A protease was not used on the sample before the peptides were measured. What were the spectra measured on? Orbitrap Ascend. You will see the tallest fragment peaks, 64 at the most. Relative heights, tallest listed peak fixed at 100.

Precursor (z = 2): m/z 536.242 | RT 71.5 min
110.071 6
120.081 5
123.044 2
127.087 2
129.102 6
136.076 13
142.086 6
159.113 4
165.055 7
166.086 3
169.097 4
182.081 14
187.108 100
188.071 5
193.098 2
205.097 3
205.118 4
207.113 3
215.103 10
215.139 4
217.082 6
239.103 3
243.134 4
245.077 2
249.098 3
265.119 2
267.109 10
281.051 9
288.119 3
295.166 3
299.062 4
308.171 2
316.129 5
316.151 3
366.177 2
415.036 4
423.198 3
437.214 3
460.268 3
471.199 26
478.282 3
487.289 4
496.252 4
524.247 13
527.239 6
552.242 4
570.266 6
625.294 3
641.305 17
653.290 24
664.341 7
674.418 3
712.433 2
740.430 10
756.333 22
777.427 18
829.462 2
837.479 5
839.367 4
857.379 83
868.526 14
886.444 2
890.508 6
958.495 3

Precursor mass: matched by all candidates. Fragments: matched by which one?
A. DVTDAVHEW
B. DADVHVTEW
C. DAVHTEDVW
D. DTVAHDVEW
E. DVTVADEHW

DVTDAVHEW (A). Matched fragment ions of the b and y series: 8 for A, 1 for B, 4 for C, 5 for D and 6 for E.

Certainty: 99%
Fragment annotation: 110.07 Imm-H; 187.11 a2; 205.10 y1; 215.10 b2; 217.08 internal TD; 249.10 internal HE-H2O; 267.11 internal HE; 288.12 internal TDA; 308.17 internal AVH; 316.13 y2-H2O; 316.15 b3; 366.18 internal VHE; 423.20 internal DAVH; 437.21 internal AVHE; 471.20 y3; 527.24 prec-H2O²⁺; 570.27 y4; 641.31 y5; 756.33 y6; 839.37 y7-H2O; 857.38 y7